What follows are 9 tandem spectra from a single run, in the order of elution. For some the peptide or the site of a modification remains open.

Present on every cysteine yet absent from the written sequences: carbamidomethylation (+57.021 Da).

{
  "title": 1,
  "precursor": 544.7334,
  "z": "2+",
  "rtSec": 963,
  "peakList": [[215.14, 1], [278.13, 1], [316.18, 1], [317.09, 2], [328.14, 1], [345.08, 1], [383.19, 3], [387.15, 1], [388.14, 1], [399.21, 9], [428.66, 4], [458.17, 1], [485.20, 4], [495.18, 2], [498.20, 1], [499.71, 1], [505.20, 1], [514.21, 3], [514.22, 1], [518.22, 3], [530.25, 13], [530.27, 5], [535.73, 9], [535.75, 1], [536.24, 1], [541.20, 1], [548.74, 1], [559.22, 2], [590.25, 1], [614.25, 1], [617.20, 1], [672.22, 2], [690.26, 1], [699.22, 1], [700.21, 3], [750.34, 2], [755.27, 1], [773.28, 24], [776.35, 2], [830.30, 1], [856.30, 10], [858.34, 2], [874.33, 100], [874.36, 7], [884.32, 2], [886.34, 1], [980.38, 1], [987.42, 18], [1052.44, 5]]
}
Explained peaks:
| m/z | ion |
|---|---|
| 215.14 | b(2) |
| 316.18 | b(3) |
| 387.15 | y(5)(2+) |
| 399.21 | y(3) |
| 428.66 | y(6)-H2O(2+) |
| 458.17 | LTY(+79.97) internal |
| 485.20 | y(7)-H2O(2+) |
| 530.25 | y(4) |
| 535.73 | precursor-H2O(2+) |
| 541.20 | b(4)-H2O |
| 559.22 | b(4) |
| 690.26 | b(5) |
| 755.27 | y(5)-H2O |
| 773.28 | y(5) |
| 856.30 | y(6)-H2O |
| 874.33 | y(6) |
| 987.42 | y(7) |
Possible peptides: {"TLTY(+79.97)MSHR": 0.99}
Monoisotopic mass: 1087.4522 Da; Explained intensity: 76%; Bond coverage: 5 of 7; From protein: Polycomb protein SUZ12 (SUZ12, Q15022); Species: Homo sapiens

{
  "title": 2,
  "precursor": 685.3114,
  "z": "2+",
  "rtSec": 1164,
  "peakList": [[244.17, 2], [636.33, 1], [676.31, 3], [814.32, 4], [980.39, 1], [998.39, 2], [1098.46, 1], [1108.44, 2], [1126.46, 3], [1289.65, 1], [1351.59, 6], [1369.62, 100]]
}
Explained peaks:
| m/z | ion |
|---|---|
| 244.17 | y(2) |
| 636.33 | precursor-H3PO4(2+) |
| 676.31 | precursor-H2O(2+) |
| 814.32 | b(6) |
| 980.39 | b(8)-H2O |
| 998.39 | b(8) |
| 1098.46 | a(9) |
| 1108.44 | b(9)-H2O |
| 1126.46 | b(9) |
| 1369.62 | precursor |
Possible peptides: {"RDEY(+79.97)GLPSQPK": 0.90}
Monoisotopic mass: 1368.6075 Da; Explained intensity: 95%; Bond coverage: 3 of 10; From protein: 5'-3' exoribonuclease 1 (XRN1, Q8IZH2); Species: Homo sapiens

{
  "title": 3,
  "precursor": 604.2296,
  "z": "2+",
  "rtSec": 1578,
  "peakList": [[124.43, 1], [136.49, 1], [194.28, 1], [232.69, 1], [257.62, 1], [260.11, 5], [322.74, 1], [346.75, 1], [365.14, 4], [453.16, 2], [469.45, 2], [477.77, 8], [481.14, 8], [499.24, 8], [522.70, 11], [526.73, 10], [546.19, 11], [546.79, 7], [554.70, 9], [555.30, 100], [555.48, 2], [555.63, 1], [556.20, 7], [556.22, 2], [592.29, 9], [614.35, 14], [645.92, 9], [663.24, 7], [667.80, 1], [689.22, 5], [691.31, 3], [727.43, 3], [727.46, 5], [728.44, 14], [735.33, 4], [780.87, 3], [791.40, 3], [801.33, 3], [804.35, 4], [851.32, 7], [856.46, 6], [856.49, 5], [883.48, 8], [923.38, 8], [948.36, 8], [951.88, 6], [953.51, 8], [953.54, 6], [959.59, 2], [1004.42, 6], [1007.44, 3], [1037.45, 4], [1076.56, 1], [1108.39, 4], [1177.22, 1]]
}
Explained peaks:
| m/z | ion |
|---|---|
| 260.11 | b(2) |
| 522.70 | y(7)-CH4SO(2+) |
| 546.19 | y(7)-NH3(2+) |
| 554.70 | y(7)(2+) |
| 801.33 | y(5) |
| 948.36 | y(6) |
| 1108.39 | y(7) |
Possible peptides: {"VCM(+15.99)YFTY(+79.97)K": 0.65, "VCM(+15.99)Y(+79.97)FTYK": 0.25}
The site of the modification is ambiguous.
From protein: Elongin-C (ELOC, Q15369); Species: Homo sapiens

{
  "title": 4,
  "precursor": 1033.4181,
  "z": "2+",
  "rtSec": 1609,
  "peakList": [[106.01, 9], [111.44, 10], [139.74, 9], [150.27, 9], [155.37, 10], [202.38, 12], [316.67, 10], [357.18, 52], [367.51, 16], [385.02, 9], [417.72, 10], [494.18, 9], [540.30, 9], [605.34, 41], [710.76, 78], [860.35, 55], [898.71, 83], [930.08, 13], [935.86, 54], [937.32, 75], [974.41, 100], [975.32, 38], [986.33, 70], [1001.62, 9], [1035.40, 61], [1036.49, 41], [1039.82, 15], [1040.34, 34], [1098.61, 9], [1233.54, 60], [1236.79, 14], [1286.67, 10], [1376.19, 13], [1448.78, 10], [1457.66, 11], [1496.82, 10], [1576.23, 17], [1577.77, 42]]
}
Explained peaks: no assignments
Possible peptides: unknown

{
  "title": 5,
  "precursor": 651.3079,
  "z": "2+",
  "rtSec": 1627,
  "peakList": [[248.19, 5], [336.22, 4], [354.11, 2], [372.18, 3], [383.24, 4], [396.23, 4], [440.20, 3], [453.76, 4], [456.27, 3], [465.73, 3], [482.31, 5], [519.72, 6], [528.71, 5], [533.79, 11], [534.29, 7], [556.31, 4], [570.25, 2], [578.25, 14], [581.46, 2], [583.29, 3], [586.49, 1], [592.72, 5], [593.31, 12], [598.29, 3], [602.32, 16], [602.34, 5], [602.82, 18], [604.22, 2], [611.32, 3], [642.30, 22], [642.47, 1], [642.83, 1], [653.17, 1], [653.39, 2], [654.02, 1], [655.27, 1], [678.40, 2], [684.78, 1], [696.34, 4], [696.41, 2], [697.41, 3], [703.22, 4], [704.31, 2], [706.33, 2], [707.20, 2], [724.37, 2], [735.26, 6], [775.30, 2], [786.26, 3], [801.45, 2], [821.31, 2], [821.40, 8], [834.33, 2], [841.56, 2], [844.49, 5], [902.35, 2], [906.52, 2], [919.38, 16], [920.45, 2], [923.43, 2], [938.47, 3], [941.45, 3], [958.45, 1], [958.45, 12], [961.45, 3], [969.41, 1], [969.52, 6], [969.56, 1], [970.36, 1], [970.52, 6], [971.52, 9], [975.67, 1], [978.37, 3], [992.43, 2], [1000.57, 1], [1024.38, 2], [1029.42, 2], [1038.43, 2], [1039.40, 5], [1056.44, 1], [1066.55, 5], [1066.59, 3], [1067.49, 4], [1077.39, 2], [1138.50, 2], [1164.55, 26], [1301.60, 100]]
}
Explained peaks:
| m/z | ion |
|---|---|
| 383.24 | y(3) |
| 482.31 | y(4) |
| 519.72 | b(9)-H2O(2+) |
| 528.71 | b(9)(2+) |
| 533.79 | y(10)-H3PO4(2+) |
| 578.25 | b(10)(2+) |
| 602.32 | precursor-H3PO4(2+) |
| 602.82 | precursor-H3PO4(2+) 13C |
| 642.30 | precursor-H2O(2+) |
| 678.40 | y(6)-H2O |
| 696.41 | y(6) |
| 703.22 | b(6)-H2O |
| 821.40 | b(8)-H3PO4 |
| 919.38 | b(8) |
| 958.45 | b(9)-H3PO4 |
| 969.52 | y(9)-H3PO4 |
| 970.52 | y(9)-H3PO4 13C |
| 1038.43 | b(9)-H2O |
| 1056.44 | b(9) |
| 1066.55 | y(10)-H3PO4 |
| 1067.49 | y(9) |
| 1164.55 | y(10) |
| 1301.60 | precursor |
Possible peptides: {"HPGS(+79.97)FDVVHVK": 0.99}
Monoisotopic mass: 1300.5965 Da; Explained intensity: 62%; Bond coverage: 7 of 10

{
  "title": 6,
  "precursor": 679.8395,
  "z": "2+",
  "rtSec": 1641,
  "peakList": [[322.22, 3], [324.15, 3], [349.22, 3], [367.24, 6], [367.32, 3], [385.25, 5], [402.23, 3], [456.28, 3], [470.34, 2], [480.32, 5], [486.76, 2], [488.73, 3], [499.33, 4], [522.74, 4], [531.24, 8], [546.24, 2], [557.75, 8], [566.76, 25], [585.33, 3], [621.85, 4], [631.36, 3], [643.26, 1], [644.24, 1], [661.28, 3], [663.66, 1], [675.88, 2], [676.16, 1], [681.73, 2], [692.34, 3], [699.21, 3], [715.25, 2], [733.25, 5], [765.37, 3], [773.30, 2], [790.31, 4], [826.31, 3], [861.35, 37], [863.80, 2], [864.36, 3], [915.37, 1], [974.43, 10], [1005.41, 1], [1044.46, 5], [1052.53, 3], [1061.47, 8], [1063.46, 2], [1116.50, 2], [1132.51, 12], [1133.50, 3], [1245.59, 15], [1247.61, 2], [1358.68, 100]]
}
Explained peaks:
| m/z | ion |
|---|---|
| 367.24 | b(4)-H2O |
| 385.25 | b(4) |
| 480.32 | b(5)-H2O |
| 531.24 | y(8)(2+) |
| 546.24 | y(3) |
| 557.75 | y(9)-H2O(2+) |
| 566.76 | y(9)(2+) |
| 643.26 | y(4)-H2O |
| 644.24 | y(4)-NH3 |
| 661.28 | y(4) |
| 790.31 | y(5) |
| 861.35 | y(6) |
| 974.43 | y(7) |
| 1061.47 | y(8) |
| 1132.51 | y(9) |
| 1245.59 | y(10) |
| 1358.68 | precursor |
Possible peptides: {"LLASIAEDY(+79.97)RK": 0.99}
Monoisotopic mass: 1357.6643 Da; Explained intensity: 73%; Bond coverage: 8 of 10; From protein: GTPase-activating protein and VPS9 domain-containing protein 1 (GAPVD1, Q14C86); Species: Homo sapiens

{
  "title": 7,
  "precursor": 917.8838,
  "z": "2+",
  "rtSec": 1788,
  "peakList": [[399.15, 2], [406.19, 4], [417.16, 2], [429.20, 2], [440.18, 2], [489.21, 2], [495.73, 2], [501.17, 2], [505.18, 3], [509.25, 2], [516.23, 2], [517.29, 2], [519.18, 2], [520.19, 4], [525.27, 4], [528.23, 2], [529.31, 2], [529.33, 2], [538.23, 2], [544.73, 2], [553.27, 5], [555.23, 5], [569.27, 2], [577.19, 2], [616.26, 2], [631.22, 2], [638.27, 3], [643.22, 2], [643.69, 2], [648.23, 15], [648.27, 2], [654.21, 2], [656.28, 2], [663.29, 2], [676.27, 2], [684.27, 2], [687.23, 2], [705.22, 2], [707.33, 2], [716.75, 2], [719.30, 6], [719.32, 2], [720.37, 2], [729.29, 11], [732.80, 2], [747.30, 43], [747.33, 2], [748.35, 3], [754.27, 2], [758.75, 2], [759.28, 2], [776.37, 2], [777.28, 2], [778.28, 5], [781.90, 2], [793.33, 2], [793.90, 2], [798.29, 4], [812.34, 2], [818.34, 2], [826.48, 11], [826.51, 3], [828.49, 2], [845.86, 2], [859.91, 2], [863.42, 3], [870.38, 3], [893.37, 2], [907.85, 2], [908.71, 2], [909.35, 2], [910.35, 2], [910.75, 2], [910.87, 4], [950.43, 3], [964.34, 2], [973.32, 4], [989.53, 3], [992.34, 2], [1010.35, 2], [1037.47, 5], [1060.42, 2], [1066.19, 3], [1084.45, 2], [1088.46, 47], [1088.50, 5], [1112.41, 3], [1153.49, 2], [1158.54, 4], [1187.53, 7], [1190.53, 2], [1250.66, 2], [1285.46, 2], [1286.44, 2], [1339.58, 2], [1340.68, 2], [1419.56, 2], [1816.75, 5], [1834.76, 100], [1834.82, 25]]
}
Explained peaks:
| m/z | ion |
|---|---|
| 417.16 | ASEE internal |
| 501.17 | b(5)-H2O |
| 519.18 | b(5) |
| 544.73 | y(8)(2+) |
| 648.23 | b(6) |
| 719.30 | a(7) |
| 729.29 | b(7)-H2O |
| 747.30 | b(7) |
| 759.28 | y(5)-H2O |
| 777.28 | y(5) |
| 793.33 | y(13)-H2O(2+) |
| 1088.46 | y(8) |
| 1187.53 | y(9) |
| 1834.76 | precursor |
Possible peptides: {"ACASEEVPTLTY(+79.97)EER": 0.60, "ACASEEVPTLT(+79.97)YEER": 0.25}
The site of the modification is ambiguous.
From protein: Leucine-zipper-like transcriptional regulator 1 (LZTR1, Q8N653); Species: Homo sapiens

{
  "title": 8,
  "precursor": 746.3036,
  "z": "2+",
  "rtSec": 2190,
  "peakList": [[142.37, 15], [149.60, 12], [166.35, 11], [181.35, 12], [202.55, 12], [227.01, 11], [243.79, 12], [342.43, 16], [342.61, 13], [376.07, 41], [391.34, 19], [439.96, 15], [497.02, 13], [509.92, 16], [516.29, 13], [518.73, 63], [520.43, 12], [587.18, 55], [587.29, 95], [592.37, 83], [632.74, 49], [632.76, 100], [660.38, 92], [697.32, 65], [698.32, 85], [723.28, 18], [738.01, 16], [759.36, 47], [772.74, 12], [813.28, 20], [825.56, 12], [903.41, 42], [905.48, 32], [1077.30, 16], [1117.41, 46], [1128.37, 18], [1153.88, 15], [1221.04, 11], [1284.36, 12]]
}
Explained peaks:
| m/z | ion |
|---|---|
| 697.32 | precursor-H3PO4(2+) |
| 1117.41 | b(9) |
Possible peptides: {"RMS(+79.97)ADM(+15.99)SEIEAR": 0.25, "RMSADM(+15.99)S(+79.97)EIEAR": 0.20, "RM(+15.99)SADMS(+79.97)EIEAR": 0.15}
The site of the modification is ambiguous.

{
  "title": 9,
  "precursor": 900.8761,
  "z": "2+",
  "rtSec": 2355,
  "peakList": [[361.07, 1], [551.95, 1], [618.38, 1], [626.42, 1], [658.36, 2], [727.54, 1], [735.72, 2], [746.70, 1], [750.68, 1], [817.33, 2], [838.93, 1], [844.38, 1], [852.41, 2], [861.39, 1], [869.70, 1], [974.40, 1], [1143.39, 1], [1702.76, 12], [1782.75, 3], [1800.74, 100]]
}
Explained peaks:
| m/z | ion |
|---|---|
| 658.36 | y(5) |
| 1143.39 | b(10) |
| 1800.74 | precursor |
Possible peptides: {"APGS(+79.97)AGHY(+79.97)ELPWVEK": 0.60}

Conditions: Sample from Homo sapiens. Sample conditions: strain: HEK293T; material: cell lysate; extract: TiO2 phosphopeptide enrichment. The protease here was trypsin.